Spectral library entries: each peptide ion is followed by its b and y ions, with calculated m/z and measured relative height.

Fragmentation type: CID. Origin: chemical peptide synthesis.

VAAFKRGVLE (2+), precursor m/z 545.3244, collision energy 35
171.11 130 b_2
242.15 120 b_3
261.14 150 y_2
337.21 20 b_6++
351.22 70 y_6++
389.22 30 b_4
415.26 90 b_8++
417.23 20 y_4
424.75 190 y_7++
460.27 999 y_8++
471.80 410 b_9++
495.79 709 y_9++
517.31 30 b_5
573.34 180 y_5
673.41 70 b_6
701.43 380 y_6
730.44 50 b_7
829.50 270 b_8
848.50 190 y_7
919.54 220 y_8
942.59 170 b_9
990.57 30 y_9

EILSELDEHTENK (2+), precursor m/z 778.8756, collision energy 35
243.13 138 b_2
261.16 172 y_2
356.22 69 b_3
390.20 103 y_3
443.25 34 b_4
491.25 344 y_4
493.23 34 y_8++
557.75 103 y_9++
572.29 103 b_5
601.27 413 y_10++
628.30 310 y_5
648.80 276 b_11++
657.81 999 y_11++
685.38 103 b_6
714.35 241 y_12++
757.35 586 y_6
800.40 103 b_7
872.37 758 y_7
929.45 69 b_8
985.46 792 y_8
1066.51 276 b_9
1114.50 413 y_9
1167.55 138 b_10
1201.53 861 y_10
1296.60 413 b_11
1314.62 344 y_11
1410.64 172 b_12

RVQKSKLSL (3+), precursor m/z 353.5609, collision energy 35
128.59 321 b_2++
132.10 143 y_1
192.62 54 b_3++
219.13 125 y_2
256.18 410 b_2
274.18 178 y_5++
300.18 36 b_5++
332.22 464 y_3
338.22 999 y_6++
364.23 125 b_6++
384.24 428 b_3
402.25 18 y_7++
420.77 303 b_7++
451.79 18 y_8++
460.31 89 y_4
464.29 606 b_8++
512.33 178 b_4
547.34 464 y_5
675.44 71 y_6

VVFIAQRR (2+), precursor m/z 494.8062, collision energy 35
175.12 546 y_1
199.14 453 b_2
265.66 47 y_4++
322.20 172 y_5++
331.22 62 y_2
346.21 484 b_3
395.74 999 y_6++
407.75 31 b_7++
445.27 390 y_7++
459.28 281 y_3
530.32 343 y_4
643.40 156 y_5
658.39 31 b_6
790.47 203 y_6
814.49 562 b_7

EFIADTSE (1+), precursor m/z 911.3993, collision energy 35
277.12 27 b_2
336.14 55 y_3
390.20 110 b_3
451.17 82 y_4
461.24 96 b_4
522.20 342 y_5
576.27 274 b_5
635.29 397 y_6
677.31 972 b_6
764.35 999 b_7
782.36 27 y_7

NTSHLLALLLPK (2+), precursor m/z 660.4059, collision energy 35
216.10 86 b_2
244.17 586 y_2
357.25 293 y_3
425.74 34 b_8++
440.19 138 b_4
440.82 34 y_8++
470.33 207 y_4
482.28 34 b_9++
509.34 534 y_9++
553.27 930 b_5
583.42 431 y_5
587.35 52 b_11++
603.38 276 y_11++
654.45 241 y_6
666.36 34 b_6
737.39 172 b_7
767.54 723 y_7
850.48 344 b_8
880.62 500 y_8
963.56 740 b_9
1017.68 327 y_9
1076.65 999 b_10
1104.71 207 y_10
1173.70 34 b_11

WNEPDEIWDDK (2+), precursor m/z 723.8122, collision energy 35
262.14 90 y_2
301.13 160 b_2
377.17 140 y_3
430.17 230 b_3
509.23 20 y_8++
563.25 360 y_4
573.75 40 y_9++
630.77 10 y_10++
642.25 30 b_5
676.33 150 y_5
771.29 30 b_6
805.37 60 y_6
884.38 100 b_7
920.40 30 y_7
1017.45 999 y_8
1070.46 50 b_8
1146.49 380 y_9
1185.48 90 b_9
1260.54 50 y_10
1300.51 50 b_10

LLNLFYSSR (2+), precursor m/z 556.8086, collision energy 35
227.18 210 b_2
262.15 80 y_2
341.22 300 b_3
349.18 240 y_3
443.72 90 y_7++
454.30 380 b_4
500.27 20 y_8++
512.25 589 y_4
601.37 260 b_5
659.31 909 y_5
764.43 130 b_6
772.40 260 y_6
851.47 40 b_7
886.44 999 y_7
999.53 30 y_8

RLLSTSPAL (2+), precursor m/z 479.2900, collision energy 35
203.14 20 y_2
270.19 20 b_2
300.19 749 y_3
378.22 160 b_7++
383.28 110 b_3
387.22 180 y_4
413.74 490 b_8++
470.31 130 b_4
488.27 20 y_5
571.36 190 b_5
575.30 50 y_6
658.39 999 b_6
688.39 20 y_7
826.48 420 b_8